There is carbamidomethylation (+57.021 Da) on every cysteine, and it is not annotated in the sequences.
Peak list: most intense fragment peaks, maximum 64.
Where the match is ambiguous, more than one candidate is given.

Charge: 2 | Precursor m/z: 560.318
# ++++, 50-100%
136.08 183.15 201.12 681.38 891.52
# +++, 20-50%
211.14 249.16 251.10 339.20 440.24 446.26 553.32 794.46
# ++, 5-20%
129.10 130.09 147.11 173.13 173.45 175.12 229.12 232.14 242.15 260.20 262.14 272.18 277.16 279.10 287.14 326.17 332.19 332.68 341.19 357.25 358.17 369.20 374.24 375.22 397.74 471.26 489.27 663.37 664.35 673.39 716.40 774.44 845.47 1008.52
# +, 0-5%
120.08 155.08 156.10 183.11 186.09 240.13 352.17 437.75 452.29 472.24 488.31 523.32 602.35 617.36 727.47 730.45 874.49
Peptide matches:
- DIPIQIAHGR [0.99]
PTMs: none | Monoisotopic mass: 1118.6196 Da | Share of listed intensity explained: 64% | Cleavages seen: 8 of 9 | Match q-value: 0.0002 | Taxon: Fusobacterium nucleatum
Interpreted peaks:
681.38,y6
183.15,internal-IP-CO
201.12,a2
891.52,y8
553.32,y5
440.24,y4
339.20,internal-PIQ
794.46,y7
446.26,y8^2
211.14,internal-IP
664.35,y6-NH3
369.20,y3
332.68,y6-NH3^2
232.14,y2
663.37,b6-NH3
229.12,b2
175.12,y1
242.15,internal-IQ
326.17,b3
397.74,y7^2
341.19,y6^2
352.17,y3-NH3
437.75,y8-NH3^2
874.49,y8-NH3
452.29,internal-IPIQ
523.32,internal-PIQIA

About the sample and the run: Species: Fusobacterium nucleatum subsp. nucleatum ATCC 23726. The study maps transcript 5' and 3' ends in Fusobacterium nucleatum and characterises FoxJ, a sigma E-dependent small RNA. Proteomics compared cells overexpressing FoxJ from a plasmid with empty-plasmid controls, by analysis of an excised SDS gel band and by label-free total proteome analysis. Sample details: strain: ATCC 23726; material: cells; genome: NZ_CP028109.1. Protease: trypsin. Instrument = Orbitrap Fusion; fragmentation = HCD.